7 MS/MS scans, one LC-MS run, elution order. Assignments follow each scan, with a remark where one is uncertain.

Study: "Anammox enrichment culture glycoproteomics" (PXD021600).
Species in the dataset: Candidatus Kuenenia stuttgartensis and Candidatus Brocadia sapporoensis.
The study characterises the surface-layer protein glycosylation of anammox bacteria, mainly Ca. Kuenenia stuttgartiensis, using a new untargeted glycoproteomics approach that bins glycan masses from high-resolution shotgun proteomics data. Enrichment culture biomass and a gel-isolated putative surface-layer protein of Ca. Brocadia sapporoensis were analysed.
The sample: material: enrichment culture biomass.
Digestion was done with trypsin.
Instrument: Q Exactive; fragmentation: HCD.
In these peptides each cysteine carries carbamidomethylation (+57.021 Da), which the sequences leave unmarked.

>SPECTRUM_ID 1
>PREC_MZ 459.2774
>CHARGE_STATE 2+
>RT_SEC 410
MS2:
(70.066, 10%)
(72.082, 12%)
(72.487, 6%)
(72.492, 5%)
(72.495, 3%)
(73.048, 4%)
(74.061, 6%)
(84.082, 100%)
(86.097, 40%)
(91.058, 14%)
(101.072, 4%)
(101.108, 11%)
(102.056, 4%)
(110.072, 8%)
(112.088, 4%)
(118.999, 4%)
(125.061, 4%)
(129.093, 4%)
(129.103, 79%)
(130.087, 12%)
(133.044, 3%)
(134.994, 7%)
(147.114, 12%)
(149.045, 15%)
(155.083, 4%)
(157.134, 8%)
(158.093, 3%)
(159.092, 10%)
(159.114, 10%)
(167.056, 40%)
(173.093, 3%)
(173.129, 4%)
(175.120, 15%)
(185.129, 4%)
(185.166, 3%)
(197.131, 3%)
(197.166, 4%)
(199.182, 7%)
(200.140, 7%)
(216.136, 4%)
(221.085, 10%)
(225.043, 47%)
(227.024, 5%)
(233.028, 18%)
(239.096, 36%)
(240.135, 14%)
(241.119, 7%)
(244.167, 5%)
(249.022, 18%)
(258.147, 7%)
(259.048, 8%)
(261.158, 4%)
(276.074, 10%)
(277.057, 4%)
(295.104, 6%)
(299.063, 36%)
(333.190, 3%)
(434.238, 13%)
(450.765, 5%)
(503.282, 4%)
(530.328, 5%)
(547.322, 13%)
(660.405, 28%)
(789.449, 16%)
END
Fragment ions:
175.120 → y1
333.190 → y3
434.238 → y4
547.322 → y5
660.405 → y6
789.449 → y7
258.147 → b2
158.093 → y1-NH3
240.135 → b2-H2O
241.119 → b2-NH3
101.108 → a1
450.765 → precursor-NH3^2
74.061 → Imm-T
84.082 → Imm-K-NH3
86.097 → Imm-L/I
102.056 → Imm-E
112.088 → Imm-R-NH3
Putative IDs: {"KELITSAR": "99%"}
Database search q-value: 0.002 | Neutral mass: 916.540 Da | Order not fixed by the main ion series: S6-A7

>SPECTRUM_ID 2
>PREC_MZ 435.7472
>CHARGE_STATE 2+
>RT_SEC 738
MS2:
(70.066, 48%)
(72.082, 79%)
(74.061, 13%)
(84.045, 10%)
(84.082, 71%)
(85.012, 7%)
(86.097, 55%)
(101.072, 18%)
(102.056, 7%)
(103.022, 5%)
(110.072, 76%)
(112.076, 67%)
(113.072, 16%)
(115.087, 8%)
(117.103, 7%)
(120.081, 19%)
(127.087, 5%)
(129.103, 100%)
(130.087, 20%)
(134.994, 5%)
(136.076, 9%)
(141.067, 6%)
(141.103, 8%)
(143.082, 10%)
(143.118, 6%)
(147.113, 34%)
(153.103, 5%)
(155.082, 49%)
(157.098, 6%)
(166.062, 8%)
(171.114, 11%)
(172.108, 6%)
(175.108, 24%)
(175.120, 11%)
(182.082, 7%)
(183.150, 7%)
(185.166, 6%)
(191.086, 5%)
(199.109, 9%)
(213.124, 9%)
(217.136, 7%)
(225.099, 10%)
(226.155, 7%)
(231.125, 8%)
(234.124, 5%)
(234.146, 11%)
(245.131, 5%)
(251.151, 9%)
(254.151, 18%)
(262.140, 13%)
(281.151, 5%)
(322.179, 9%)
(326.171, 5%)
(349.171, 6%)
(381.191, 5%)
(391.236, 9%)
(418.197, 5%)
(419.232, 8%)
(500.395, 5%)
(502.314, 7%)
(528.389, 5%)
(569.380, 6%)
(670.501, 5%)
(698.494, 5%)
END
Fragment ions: nothing assigned
Putative IDs: none found
Neutral mass: 869.480 Da

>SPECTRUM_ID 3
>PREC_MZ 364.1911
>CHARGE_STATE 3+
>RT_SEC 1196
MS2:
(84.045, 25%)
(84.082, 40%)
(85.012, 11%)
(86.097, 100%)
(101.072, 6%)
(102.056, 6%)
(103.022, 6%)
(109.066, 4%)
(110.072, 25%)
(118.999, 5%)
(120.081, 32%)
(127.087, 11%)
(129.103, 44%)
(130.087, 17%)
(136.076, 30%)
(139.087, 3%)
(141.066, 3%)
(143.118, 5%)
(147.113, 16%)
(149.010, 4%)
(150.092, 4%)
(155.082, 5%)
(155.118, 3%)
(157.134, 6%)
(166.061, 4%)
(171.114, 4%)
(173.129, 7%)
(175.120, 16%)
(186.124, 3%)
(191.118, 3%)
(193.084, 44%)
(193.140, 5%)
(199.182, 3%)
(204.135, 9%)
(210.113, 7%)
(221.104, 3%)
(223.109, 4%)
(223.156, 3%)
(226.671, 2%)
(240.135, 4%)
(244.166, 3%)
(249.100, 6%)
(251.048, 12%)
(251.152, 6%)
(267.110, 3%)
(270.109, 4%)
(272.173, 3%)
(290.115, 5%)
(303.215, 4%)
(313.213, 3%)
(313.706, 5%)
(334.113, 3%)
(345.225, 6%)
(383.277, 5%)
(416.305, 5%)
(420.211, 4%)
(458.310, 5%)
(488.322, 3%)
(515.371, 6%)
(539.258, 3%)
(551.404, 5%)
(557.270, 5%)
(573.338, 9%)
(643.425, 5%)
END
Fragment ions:
147.113 → y1
204.135 → y2
420.211 → y4
557.270 → y5
171.114 → b2
129.103 → y1-H2O
130.087 → y1-NH3
186.124 → y2-H2O
539.258 → y5-H2O
240.135 → b3-H2O
143.118 → a2
84.082 → Imm-K-NH3
86.097 → Imm-L/I
110.072 → Imm-H
136.076 → Imm-Y
Putative IDs: {"IGSYIHTN(deam)GK": "80%"}
Neutral mass: 1089.551 Da

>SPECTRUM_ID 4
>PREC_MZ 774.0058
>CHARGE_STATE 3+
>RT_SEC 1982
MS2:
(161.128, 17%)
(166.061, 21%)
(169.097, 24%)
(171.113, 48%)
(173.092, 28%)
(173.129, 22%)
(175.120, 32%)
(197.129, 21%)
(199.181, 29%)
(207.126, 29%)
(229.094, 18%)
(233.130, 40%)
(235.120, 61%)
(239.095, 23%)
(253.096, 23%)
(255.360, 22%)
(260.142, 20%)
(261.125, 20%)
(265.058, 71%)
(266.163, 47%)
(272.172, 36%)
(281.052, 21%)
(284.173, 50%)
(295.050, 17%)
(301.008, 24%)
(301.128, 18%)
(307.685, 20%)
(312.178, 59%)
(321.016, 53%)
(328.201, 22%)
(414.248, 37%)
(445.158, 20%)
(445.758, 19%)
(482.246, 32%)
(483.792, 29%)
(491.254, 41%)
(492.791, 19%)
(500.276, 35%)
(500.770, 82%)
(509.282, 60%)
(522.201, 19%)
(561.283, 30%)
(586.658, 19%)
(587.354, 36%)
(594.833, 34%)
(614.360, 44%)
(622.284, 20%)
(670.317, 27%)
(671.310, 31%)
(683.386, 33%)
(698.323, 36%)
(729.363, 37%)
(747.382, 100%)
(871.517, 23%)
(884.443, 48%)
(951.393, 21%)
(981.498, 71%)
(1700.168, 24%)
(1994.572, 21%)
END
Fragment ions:
284.173 → y2
561.283 → y4
747.382 → y6
884.443 → y7
981.498 → y8
491.254 → y8^2
261.125 → b2
522.201 → b4
445.158 → b7^2
266.163 → y2-H2O
729.363 → y6-H2O
482.246 → y8-H2O^2
233.130 → a2
Putative IDs: {"YPNM(ox)HDDFSTNPHSVNYHK selected as M+1": "85%"}
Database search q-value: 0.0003 | Neutral mass: 2318.996 Da (M+1 peak) | Order not fixed by the main ion series: Y1-P2, N3-M4, H5-D7, F8-N11, S14-V15, N16-Y17, H18-K19

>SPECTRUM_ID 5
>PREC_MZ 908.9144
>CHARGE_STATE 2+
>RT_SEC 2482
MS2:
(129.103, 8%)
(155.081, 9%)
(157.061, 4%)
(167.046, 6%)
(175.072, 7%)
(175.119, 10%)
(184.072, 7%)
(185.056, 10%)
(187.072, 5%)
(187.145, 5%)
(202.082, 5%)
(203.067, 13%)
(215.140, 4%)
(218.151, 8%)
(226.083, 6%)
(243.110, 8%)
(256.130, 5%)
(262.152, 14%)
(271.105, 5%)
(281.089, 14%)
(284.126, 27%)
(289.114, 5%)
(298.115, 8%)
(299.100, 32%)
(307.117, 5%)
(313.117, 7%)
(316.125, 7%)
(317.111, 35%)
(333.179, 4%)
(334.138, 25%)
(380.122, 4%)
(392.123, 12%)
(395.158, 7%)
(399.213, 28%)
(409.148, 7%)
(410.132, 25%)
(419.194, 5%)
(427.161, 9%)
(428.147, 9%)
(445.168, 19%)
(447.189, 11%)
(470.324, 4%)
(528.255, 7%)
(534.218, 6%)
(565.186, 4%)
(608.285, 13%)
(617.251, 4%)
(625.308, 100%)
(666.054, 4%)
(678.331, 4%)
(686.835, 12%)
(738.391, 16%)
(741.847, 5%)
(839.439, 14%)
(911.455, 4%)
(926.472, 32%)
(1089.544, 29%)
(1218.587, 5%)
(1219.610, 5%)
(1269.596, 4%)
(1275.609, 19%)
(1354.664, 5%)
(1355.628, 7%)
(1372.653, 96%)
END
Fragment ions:
175.119 → y1
262.152 → y2
399.213 → y3
528.255 → y4
625.308 → y5
738.391 → y6
839.439 → y7
926.472 → y8
1089.544 → y9
1218.587 → y10
1275.609 → y11
1372.653 → y12
686.835 → y12^2
203.067 → b2
317.111 → b3
445.168 → b4
608.285 → y5-NH3
1355.628 → y12-NH3
741.847 → y13-H2O^2
185.056 → b2-H2O
299.100 → b3-H2O
427.161 → b4-H2O
428.147 → b4-NH3
175.072 → a2
289.114 → a3
155.081 → internal PG
184.072 → internal SN-H2O
187.072 → internal GE
187.145 → internal TL-CO
202.082 → internal SN
215.140 → internal TL
243.110 → internal NQ
284.126 → internal PGE
447.189 → internal PGEY
534.218 → internal PGEYS
Putative IDs: {"(fo)-SSNQPGEYSTLPEHSR": "55%", "S(fo)SNQPGEYSTLPEHSR": "15%", "SS(fo)NQPGEYSTLPEHSR": "15%"}
The peaks do not settle the modification site.
Taxon: Kuenenia stuttgartiensis | Neutral mass: 1815.814 Da

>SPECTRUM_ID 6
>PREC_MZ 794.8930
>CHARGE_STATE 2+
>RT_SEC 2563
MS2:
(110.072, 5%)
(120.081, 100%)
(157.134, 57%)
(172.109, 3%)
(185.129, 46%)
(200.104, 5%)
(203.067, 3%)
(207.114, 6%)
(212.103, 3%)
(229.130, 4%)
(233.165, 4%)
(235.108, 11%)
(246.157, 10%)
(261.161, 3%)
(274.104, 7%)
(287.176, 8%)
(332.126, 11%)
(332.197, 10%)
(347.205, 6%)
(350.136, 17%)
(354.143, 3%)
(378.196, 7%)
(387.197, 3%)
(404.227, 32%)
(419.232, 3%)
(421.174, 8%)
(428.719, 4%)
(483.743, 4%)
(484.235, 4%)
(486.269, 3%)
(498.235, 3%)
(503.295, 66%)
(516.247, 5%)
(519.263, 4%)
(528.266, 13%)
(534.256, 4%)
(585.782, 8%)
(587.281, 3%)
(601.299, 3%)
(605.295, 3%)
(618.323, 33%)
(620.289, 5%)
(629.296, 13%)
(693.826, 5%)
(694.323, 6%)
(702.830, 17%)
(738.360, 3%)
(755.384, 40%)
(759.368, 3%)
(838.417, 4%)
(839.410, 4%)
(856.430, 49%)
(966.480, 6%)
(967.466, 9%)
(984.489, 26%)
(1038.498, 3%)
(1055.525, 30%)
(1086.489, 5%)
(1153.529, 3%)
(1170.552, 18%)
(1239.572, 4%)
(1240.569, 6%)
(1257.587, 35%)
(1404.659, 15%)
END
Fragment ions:
246.157 → y2
347.205 → y3
404.227 → y4
503.295 → y5
618.323 → y6
755.384 → y7
378.196 → y7^2
856.430 → y8
428.719 → y8^2
984.489 → y9
1055.525 → y10
528.266 → y10^2
1170.552 → y11
585.782 → y11^2
1257.587 → y12
629.296 → y12^2
1404.659 → y13
702.830 → y13^2
759.368 → y14^2
185.129 → b2
332.197 → b3
419.232 → b4
534.256 → b5
605.295 → b6
1086.489 → b10
172.109 → y1-NH3
229.130 → y2-NH3
387.197 → y4-NH3
486.269 → y5-NH3
601.299 → y6-NH3
738.360 → y7-NH3
838.417 → y8-H2O
839.410 → y8-NH3
966.480 → y9-H2O
967.466 → y9-NH3
483.743 → y9-H2O^2
484.235 → y9-NH3^2
1038.498 → y10-NH3
519.263 → y10-H2O^2
1153.529 → y11-NH3
1239.572 → y12-H2O
1240.569 → y12-NH3
620.289 → y12-H2O^2
693.826 → y13-H2O^2
694.323 → y13-NH3^2
516.247 → b5-H2O
587.281 → b6-H2O
157.134 → a2
200.104 → internal AQ
203.067 → internal SD
207.114 → internal FS-CO
233.165 → internal LF-CO
235.108 → internal FS
261.161 → internal LF
274.104 → internal SDA
332.126 → internal FSD-H2O
350.136 → internal FSD
354.143 → internal THD
421.174 → internal FSDA
110.072 → Imm-H
120.081 → Imm-F
Putative IDs: {"ALFSDAQTHDVGTGR(me)": "90%"}
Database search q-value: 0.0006 | Neutral mass: 1587.771 Da | Order not fixed by the main ion series: G14-R15

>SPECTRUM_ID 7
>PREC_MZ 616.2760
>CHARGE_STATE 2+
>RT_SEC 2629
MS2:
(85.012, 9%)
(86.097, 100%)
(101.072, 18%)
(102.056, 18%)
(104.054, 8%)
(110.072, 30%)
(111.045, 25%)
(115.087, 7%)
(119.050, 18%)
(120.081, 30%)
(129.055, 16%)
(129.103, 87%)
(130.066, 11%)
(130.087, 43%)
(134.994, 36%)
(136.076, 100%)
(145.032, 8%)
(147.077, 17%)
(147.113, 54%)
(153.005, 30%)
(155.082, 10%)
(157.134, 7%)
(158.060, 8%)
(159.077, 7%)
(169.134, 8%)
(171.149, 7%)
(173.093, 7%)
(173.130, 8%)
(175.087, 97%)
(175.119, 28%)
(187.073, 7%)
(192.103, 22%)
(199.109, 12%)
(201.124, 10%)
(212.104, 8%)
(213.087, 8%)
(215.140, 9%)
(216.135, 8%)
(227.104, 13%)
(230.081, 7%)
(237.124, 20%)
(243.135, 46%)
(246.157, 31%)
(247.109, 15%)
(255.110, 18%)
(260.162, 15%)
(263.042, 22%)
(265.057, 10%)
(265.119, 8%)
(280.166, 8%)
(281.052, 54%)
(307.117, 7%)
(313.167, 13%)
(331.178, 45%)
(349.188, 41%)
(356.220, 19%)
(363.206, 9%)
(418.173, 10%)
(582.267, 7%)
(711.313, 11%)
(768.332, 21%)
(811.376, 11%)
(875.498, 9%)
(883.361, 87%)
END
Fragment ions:
147.113 → y1
349.188 → y2
582.267 → b4
711.313 → b5
768.332 → b6
883.361 → b7
129.103 → y1-H2O
130.087 → y1-NH3
331.178 → y2-H2O
255.110 → b2-NH3
418.173 → b3-NH3
102.056 → Imm-E
120.081 → Imm-F
136.076 → Imm-Y
Putative IDs: {"DRYFEGDW(ox)K": "90%"}
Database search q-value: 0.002 | Neutral mass: 1230.537 Da | Order not fixed by the main ion series: D1-F4